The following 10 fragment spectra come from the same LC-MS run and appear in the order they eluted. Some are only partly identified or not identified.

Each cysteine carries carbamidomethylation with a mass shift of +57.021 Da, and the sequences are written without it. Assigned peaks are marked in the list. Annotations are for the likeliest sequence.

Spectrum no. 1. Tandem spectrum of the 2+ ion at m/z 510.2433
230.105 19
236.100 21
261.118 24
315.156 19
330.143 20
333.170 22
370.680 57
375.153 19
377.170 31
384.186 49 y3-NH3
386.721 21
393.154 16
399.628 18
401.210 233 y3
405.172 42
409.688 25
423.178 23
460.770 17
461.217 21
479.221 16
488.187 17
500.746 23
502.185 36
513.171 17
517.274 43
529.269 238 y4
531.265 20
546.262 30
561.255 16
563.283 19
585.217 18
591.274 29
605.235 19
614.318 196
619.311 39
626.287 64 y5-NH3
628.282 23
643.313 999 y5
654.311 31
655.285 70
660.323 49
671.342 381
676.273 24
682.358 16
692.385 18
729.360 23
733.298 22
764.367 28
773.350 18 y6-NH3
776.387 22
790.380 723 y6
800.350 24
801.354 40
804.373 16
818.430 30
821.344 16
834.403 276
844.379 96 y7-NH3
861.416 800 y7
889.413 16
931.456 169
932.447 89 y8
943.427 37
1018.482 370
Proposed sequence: SAAFNQPER - 99%
Modified residues: none
Elemental formula: C43H66N14O15
Precursor mass error: -10.9 ppm
Source protein: Actin binding protein (PDIGIT_LOCUS5228, A0A9W4XHU7)

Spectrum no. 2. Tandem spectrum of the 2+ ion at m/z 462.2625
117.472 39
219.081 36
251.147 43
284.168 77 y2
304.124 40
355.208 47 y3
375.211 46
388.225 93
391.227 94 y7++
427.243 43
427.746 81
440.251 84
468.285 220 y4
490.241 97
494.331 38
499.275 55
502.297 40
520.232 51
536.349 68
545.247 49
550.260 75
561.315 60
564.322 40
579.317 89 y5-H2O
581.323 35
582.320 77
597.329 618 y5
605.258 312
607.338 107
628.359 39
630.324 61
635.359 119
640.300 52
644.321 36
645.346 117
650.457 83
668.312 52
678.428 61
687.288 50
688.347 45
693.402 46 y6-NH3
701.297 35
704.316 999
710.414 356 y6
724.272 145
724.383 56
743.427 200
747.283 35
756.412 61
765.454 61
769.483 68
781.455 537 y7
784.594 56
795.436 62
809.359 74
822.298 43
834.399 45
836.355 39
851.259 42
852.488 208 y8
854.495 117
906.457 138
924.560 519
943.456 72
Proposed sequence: AAALELAHK - 99%
Modified residues: none
Elemental formula: C41H70N12O12
Precursor mass error: -14.2 ppm
Source protein: Clustered mitochondria protein homolog (CLU1, A0A9W4UD94)

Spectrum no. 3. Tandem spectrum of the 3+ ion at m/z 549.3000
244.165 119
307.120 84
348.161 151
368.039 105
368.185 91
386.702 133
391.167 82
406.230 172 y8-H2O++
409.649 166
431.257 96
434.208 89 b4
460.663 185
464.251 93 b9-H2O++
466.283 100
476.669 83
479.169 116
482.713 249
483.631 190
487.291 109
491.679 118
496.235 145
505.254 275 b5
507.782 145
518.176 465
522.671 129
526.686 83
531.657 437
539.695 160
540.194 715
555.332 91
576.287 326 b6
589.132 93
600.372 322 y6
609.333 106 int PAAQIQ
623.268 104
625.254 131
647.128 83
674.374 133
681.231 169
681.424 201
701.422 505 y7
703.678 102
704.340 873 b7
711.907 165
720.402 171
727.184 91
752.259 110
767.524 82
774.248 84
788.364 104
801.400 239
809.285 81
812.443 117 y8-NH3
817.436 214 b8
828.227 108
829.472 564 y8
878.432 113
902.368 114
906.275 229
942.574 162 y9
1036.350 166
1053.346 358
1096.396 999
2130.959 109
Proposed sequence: AHQPAAQIQTATIPAK - 90%
Modified residues: none
Elemental formula: C72H120N22O22
Precursor mass error: -10.1 ppm
Source protein: Ribosomal eL28/Mak16 domain-containing protein (PDIGIT_LOCUS6540, A0A9W4XIS7)

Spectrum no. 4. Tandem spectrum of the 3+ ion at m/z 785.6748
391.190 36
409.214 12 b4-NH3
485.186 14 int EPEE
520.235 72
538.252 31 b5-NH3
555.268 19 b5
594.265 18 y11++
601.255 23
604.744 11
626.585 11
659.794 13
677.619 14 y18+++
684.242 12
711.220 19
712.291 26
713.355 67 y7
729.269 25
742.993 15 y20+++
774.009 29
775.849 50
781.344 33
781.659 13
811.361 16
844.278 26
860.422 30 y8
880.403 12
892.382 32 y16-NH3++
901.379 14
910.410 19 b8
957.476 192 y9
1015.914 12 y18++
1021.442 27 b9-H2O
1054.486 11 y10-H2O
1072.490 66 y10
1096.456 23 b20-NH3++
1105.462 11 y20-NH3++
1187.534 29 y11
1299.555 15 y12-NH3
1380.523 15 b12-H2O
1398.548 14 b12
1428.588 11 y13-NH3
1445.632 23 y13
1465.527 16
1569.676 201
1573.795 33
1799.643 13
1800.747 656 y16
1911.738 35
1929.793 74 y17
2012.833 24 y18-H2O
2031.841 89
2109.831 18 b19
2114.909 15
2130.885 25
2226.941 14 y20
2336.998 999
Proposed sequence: QPVTEPEEEEDDPFGDSHAVK - 99%
Modified residues: none
Elemental formula: C100H147N25O41
Precursor mass error: -6.8 ppm
Source protein: VHS domain-containing protein (PDIGIT_LOCUS5238, A0A9W4UDB1)

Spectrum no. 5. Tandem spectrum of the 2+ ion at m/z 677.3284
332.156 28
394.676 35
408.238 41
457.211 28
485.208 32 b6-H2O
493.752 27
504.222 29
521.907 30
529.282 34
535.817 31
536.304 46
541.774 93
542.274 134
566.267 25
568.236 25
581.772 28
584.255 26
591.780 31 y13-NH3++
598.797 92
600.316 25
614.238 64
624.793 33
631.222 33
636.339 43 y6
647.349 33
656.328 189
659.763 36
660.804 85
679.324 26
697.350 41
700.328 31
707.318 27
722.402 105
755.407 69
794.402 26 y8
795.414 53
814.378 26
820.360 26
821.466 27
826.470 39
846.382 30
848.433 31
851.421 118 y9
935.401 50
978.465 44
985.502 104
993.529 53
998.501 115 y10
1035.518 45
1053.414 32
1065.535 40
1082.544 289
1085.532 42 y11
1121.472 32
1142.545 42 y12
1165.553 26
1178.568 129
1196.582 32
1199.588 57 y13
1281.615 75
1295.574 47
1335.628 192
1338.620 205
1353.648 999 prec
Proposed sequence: GPGGSFGGTFSGLGR - 90%
Modified residues: none
Elemental formula: C59H88N18O19
Precursor mass error: -3.7 ppm
Source protein: PCI domain-containing protein (PDIGIT_LOCUS12490, A0A9W4XPA3)

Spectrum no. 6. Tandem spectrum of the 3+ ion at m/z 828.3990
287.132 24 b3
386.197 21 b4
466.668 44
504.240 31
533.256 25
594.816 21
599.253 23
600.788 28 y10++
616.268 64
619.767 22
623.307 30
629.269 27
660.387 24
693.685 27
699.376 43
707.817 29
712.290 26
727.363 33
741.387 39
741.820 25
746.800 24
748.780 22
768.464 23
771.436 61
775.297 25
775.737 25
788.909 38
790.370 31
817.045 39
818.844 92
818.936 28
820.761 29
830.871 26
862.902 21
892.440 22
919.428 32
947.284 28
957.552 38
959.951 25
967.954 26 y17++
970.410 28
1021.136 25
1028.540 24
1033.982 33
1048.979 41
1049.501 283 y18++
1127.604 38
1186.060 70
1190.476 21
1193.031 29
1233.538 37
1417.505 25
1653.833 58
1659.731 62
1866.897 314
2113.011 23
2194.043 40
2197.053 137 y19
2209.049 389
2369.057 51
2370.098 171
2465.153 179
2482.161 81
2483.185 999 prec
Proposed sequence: ASQVYGYVQTVSGISQNHYPER - 60%

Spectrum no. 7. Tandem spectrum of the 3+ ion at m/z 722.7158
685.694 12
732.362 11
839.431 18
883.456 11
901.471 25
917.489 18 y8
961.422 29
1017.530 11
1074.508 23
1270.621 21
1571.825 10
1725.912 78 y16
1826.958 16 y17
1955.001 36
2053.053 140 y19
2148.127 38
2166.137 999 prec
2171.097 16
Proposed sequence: LPETPGPELTLTPSKDELTK - 90%
Modified residues: none
Elemental formula: C96H160N22O34
Precursor mass error: -9.8 ppm
Source protein: RNA polymerase II degradation factor 1 (PDIGIT_LOCUS13445, A0A9W4UQK3)

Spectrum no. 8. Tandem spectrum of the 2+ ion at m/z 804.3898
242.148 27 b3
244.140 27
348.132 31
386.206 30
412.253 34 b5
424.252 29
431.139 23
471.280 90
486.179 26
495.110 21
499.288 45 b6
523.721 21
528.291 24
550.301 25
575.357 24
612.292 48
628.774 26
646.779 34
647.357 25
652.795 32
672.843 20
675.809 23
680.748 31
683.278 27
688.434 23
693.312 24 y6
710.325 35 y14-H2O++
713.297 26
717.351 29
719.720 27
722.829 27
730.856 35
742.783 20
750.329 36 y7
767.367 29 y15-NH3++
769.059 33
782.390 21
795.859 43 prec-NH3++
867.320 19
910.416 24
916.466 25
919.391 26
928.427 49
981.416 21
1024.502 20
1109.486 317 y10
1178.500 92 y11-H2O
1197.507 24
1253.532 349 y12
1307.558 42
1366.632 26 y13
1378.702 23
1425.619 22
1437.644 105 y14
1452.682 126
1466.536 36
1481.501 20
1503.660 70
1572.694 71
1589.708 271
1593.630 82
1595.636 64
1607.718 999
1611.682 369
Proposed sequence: GLALGSPDFGGPNYDK - 90%
Modified residues: none
Elemental formula: C72H106N18O24
Precursor mass error: +1.4 ppm
Source protein: Glucose-methanol-choline oxidoreductase N-terminal domain-containing protein (PDIGIT_LOCUS13051, A0A9W4USD6)

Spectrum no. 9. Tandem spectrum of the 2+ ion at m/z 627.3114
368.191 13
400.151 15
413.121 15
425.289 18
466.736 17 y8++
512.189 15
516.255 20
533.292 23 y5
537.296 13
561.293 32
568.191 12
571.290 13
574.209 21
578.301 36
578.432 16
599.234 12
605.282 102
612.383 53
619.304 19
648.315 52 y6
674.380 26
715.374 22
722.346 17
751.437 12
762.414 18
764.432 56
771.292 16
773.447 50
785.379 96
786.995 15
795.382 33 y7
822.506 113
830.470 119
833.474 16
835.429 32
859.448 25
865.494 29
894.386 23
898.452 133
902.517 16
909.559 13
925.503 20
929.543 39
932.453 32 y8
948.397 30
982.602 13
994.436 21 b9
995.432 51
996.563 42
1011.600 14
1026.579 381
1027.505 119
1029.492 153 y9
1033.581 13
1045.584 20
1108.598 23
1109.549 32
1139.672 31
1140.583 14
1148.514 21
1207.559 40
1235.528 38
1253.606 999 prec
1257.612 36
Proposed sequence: (pyro)-QIPHFDGDTIK - 90%
Modified residues: cyclisation to pyroglutamate on the N-terminus
Elemental formula: C57H84N14O18
Precursor mass error: -0.4 ppm
Source protein: Sec63-domain-containing protein (PDIGIT_LOCUS2232, A0A9W4U6D7)

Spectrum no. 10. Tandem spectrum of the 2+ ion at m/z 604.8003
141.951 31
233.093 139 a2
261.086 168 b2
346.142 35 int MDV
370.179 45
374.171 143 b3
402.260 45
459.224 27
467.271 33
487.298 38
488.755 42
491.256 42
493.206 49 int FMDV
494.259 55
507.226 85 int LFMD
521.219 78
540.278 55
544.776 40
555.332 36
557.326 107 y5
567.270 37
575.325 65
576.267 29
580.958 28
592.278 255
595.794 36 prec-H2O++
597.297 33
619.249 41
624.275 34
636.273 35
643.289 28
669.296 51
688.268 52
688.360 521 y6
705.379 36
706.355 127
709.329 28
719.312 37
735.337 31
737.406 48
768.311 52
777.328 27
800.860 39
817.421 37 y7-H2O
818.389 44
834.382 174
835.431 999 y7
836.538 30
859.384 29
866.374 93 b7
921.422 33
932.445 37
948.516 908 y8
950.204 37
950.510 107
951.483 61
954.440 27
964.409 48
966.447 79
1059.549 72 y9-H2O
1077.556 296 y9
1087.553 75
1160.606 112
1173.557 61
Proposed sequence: MELFMDVVPK - 99%
Modified residues: none
Elemental formula: C55H89N11O15S2
Precursor mass error: -10.0 ppm
Source protein: Peptidyl-prolyl cis-trans isomerase (PDIGIT_LOCUS2026, A0A9W4XHS0)

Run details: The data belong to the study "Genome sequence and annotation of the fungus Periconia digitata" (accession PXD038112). Source organism: Periconia digitata. Protein cleavage by trypsin. Instrument used: timsTOF Pro.